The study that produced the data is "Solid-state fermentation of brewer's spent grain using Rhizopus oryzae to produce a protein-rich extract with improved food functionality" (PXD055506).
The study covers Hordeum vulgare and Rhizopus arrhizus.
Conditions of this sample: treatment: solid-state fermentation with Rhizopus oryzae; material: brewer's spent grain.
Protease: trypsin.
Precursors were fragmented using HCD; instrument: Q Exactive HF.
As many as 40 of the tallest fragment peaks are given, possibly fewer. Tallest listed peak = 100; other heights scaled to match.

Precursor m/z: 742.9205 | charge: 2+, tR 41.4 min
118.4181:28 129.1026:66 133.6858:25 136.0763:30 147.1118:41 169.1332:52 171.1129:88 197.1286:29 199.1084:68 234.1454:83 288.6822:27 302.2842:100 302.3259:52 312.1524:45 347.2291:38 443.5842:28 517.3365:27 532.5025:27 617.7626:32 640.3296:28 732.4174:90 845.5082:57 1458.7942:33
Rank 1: TPVDNLISQGLISK 99%
Modified residues: none; Molecular formula: C65H113N17O22; Calculated mass: 1483.8246 Da; Mass error: +1.2 ppm; Intensity explained: 61%; Bond coverage: 7 of 13; Stretches of unproven order: T1-P2, V3-L6, S8-Q9, G10-L11
What each peak is: y1 +K at 147.1118 | y2 +S at 234.1454 | y3 +I at 347.2291 | y5 +GL at 517.3365 | y7 +SQ at 732.4174 | y8 +I at 845.5082 | b2 +TP at 199.1084 | b6 at 640.3296 | y1-18 at 129.1026 | a2 at 171.1129 | int(PV-28) at 169.1332 | int(PV) at 197.1286